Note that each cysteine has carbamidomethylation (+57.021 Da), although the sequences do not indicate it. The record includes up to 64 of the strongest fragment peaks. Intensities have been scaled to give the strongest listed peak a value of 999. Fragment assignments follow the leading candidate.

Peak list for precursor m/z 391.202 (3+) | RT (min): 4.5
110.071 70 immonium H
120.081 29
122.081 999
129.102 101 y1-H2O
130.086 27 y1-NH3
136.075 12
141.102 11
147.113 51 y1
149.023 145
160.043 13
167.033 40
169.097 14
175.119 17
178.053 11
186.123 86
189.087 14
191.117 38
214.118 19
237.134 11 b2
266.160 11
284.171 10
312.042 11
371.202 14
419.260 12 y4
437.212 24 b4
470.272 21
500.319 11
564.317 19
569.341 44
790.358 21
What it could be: {"HVEAMNASGKK": "90%"}
Mods: none | Formula: C48H82N16O16S | Matched intensity: 16% | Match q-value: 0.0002

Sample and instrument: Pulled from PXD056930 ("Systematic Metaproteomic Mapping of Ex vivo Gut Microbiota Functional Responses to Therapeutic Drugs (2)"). Experimental condition: organism: human gut metagenome; material: feces (ex vivo cultured gut microbiota). Digestion was done with trypsin. Measured on Orbitrap Exploris 480 (HCD).